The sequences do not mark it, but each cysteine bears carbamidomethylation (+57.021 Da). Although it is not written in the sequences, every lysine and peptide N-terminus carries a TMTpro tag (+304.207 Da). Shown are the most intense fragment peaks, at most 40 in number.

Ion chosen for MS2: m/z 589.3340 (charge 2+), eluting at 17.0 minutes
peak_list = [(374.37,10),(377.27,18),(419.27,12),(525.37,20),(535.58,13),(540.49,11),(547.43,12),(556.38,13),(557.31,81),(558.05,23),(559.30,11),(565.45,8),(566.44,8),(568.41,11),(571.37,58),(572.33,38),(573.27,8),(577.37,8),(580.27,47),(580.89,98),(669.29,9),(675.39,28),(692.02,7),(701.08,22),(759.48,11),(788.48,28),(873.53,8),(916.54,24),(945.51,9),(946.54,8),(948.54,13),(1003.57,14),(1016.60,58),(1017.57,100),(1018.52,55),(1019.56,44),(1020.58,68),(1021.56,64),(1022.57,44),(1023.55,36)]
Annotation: 580.27 -> precursor-H2O++, 788.48 -> b4+, 675.39 -> b3+, 916.54 -> b5+, 1003.57 -> b6+, 547.43 -> b2+, 419.27 -> b1+, 759.48 -> y6+
Top candidate: NQQLQSR - 99%
Mods: only the fixed ones; Share of listed intensity explained: 15%; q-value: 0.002; Protein match: SLIT-ROBO Rho GTPase-activating protein 1 (Srgap1, F1M287); Measured neutral mass: 1176.653 Da

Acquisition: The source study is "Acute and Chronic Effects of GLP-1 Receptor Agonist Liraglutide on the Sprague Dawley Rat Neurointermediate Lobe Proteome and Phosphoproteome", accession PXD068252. Sample origin: Rattus norvegicus. The sample: material: neurointermediate lobe of pituitary; strain: Sprague Dawley; fraction: 10. Protease for the digest: trypsin. The instrument was Orbitrap Fusion Lumos, and the fragmentation method was CID. Fragments were measured at unit resolution, so match them within 0.5 m/z.